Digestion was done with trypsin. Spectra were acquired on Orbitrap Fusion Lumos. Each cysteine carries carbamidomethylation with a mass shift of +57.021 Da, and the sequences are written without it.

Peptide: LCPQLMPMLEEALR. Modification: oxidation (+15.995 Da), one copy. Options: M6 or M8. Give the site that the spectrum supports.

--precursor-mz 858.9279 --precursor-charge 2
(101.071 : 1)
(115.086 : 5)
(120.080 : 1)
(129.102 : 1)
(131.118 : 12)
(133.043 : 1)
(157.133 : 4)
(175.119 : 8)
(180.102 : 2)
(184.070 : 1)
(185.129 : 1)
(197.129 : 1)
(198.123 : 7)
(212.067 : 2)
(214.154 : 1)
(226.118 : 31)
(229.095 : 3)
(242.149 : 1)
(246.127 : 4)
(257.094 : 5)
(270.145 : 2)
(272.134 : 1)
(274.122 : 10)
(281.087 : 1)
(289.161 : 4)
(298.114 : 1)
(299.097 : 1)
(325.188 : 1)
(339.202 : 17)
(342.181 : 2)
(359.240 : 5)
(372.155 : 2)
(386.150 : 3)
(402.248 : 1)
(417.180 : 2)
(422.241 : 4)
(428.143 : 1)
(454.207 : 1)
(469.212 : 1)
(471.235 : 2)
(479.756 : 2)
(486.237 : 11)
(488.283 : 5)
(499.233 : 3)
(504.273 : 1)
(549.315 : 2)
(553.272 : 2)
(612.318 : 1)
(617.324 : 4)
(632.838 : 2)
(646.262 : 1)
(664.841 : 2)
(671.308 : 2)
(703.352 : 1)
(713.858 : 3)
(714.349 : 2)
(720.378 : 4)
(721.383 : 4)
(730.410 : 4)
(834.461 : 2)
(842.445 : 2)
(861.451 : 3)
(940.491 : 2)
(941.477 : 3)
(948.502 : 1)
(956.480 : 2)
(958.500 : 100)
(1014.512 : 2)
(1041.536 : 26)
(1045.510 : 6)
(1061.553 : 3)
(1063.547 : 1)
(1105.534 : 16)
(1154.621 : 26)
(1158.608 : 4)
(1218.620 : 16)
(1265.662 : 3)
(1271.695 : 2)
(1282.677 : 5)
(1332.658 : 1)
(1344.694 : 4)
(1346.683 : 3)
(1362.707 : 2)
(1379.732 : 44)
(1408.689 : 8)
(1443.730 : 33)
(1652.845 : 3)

Putting the modification on M6 matches y8++ at 479.756, y7 at 861.451 and y8 at 958.500; putting it on M8 does not. Site assignment: M6 (LCPQLM(ox)PMLEEALR).

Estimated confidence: 0.99
Fragment assignments: y1 = 175.119; y3 = 359.240; y4 = 488.283; y5 = 617.324; y6 = 730.410; y7 = 861.451; y8 = 958.500; y8++ = 479.756; y9 = 1105.534; y9++ = 553.272; y10 = 1218.620; y11 = 1346.683; y12 = 1443.730; b2 = 274.122; b4 = 499.233; b5 = 612.318; y8-H2O = 940.491; y8-NH3 = 941.477; y9-CH4SO = 1041.536; y10-CH4SO = 1154.621; y11-CH4SO = 1282.677; y11-H2O++ = 664.841; y12-CH4SO = 1379.732; y12-NH3++ = 713.858; a2 = 246.127; a4 = 471.235; internal AL-CO = 157.133; internal AL = 185.129; internal PQ-CO = 198.123; internal QL-CO = 214.154; internal PQ = 226.118; internal QL = 242.149; internal PQL = 339.202; internal CPQ = 386.150; internal PQLM(ox) = 486.237; internal PMLEEA = 671.308; imm Q = 101.071; imm C(cam) = 133.043